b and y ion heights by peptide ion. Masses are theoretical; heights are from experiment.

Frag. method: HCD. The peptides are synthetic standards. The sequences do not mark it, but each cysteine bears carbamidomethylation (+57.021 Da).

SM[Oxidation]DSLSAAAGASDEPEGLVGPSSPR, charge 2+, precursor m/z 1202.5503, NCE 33
175.119 28 y1
235.075 20 b2
350.102 37 b3
437.134 40 b4
543.289 32 y5
600.310 100 y6
699.378 39 y7
869.484 39 y9
1095.579 96 y11
1224.622 43 y12
1426.681 35 y14
1554.740 61 y16
1625.777 57 y17
1696.814 40 y18
1767.851 29 y19
1854.883 32 y20

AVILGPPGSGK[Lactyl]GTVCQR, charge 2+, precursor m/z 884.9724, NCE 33
171.113 14 b2
175.119 7 y1
284.197 23 b3
303.178 2 y2
454.302 2 b5
686.836 100 y13 2+
720.346 1 y6
977.483 4 y8
1121.537 6 y10
1372.664 38 y13

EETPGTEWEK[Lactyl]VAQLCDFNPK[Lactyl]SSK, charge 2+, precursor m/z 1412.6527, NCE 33
234.145 10 y2
321.177 20 y3
618.346 100 y5
732.389 23 y6
879.457 20 y7
994.484 18 y8
1358.611 17 b11

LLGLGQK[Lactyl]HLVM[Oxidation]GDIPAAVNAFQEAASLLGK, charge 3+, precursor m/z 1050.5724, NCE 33
147.113 20 y1
204.134 74 y2
227.175 51 b2
284.197 67 b3
317.218 64 y3
397.281 10 b4
430.302 30 y4
517.334 66 y5
566.348 4 b10 2+
582.361 8 b6
588.372 49 y6
639.866 11 b11 2+
659.409 45 y7
725.890 65 b13 2+
782.477 6 b7
788.451 45 y8
793.930 12 y16 2+
830.958 5 b15 2+
916.510 41 y9
919.536 61 b8
1032.620 71 b9
1063.578 77 y10
1131.688 93 b10
1134.615 43 y11
1248.658 84 y12
1278.724 18 b11
1347.727 32 y13
1348.707 18 y25 2+
1418.764 21 y14
1433.760 7 y27 2+
1450.772 100 b13
1489.801 14 y15
1563.856 69 b14
1586.854 55 y16
1731.946 7 b16

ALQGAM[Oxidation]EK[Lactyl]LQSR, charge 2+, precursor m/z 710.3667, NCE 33
175.119 100 y1
185.128 13 b2
262.151 6 y2
313.187 24 b3
390.210 13 y3
503.294 10 y4
703.410 10 y5
832.452 11 y6
979.488 6 y7
1107.546 19 y9
1245.614 7 b11

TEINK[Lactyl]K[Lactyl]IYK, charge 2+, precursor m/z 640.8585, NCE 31
147.113 61 y1
231.098 100 b2
310.176 29 y2
344.182 5 b3
412.250 1 y5 2+
423.260 11 y3
429.732 1 b6 2+
458.225 3 b4
469.271 3 y6 2+
525.813 6 y7 2+
590.335 1 y8 2+
623.376 20 y4
658.341 4 b5
823.492 21 y5
858.457 3 b6
937.535 54 y6
971.541 1 b7
1050.619 44 y7
1179.662 3 y8

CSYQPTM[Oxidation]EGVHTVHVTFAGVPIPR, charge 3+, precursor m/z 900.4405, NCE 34
175.119 22 y1
272.172 15 y2
482.309 45 y4
638.398 31 y6
709.436 31 y7
765.931 15 y14 2+
843.976 17 y16 2+
856.504 32 y8
908.497 8 y17 2+
957.552 78 y9
982.015 9 y18 2+
1056.620 37 y10
1081.065 100 y20 2+
1193.679 73 y11
1226.626 10 y22 2+
1292.747 37 y12
1393.795 40 y13
1530.854 31 y14

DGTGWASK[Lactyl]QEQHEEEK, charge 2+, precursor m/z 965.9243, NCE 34
147.113 27 y1
173.056 8 b2
274.103 15 b3
276.155 24 y2
331.125 26 b4
405.198 21 y3
517.204 27 b5
534.241 40 y4
588.241 40 b6
671.299 62 y5
672.307 38 y10 2+
799.358 23 y6
928.401 37 y7
1056.459 30 y8
1256.575 41 y9
1343.607 100 y10
1397.608 23 b12
1414.645 92 y11

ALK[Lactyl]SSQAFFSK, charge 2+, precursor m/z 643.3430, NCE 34
147.113 66 y1
185.128 37 b2
234.145 38 y2
364.192 35 y6 2+
381.213 39 y3
385.245 24 b3
472.277 9 b4
528.282 31 y4
551.282 19 y9 2+
599.319 24 y5
814.409 32 y7
901.441 100 y8
1101.557 46 y9
1139.573 20 b10

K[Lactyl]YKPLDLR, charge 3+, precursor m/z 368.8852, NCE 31
144.605 2 y2 2+
175.119 100 y1
202.119 5 y3 2+
246.644 1 b3 2+
258.661 2 y4 2+
288.203 83 y2
295.171 22 b4 2+
307.187 25 y5 2+
364.187 28 b2
371.235 12 y6 2+
403.230 49 y3
409.226 8 b6 2+
452.766 5 y7 2+
492.282 8 b3
516.314 16 y4
589.334 20 b4
613.367 56 y5

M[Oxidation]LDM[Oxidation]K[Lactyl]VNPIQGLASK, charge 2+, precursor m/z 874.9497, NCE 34
147.113 25 y1
234.145 33 y2
261.127 28 b2
305.182 31 y3
376.154 30 b3
418.266 11 y4
475.287 60 y5
517.238 4 b8 2+
523.189 17 b4
603.346 31 y6
716.430 4 y7
723.305 15 b5
758.381 14 b13 2+
813.483 100 y8
822.374 11 b6
927.526 98 y9
936.417 10 b7
1026.594 45 y10
1226.710 16 y11
1373.746 4 y12
1488.773 10 y13

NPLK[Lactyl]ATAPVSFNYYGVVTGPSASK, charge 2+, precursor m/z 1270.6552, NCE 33
212.103 39 b2
325.187 78 b3
525.303 84 b4
546.288 100 y6
596.340 75 b5
647.336 63 y7
746.404 64 y8
1772.885 54 y17

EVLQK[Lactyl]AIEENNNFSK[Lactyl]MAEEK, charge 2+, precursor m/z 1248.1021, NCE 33
147.113 19 y1
229.118 96 b2
276.155 33 y2
342.202 35 b3
405.198 24 y3
470.261 36 b4
476.235 100 y4
607.276 97 y5
670.377 29 b5
741.414 27 b6
807.392 58 y6
894.424 95 y7
1041.492 41 y8
1155.535 25 y9
1269.578 21 y10
1383.621 39 y11
1512.663 20 y12
1641.706 33 y13
1754.790 18 y14
1825.827 25 y15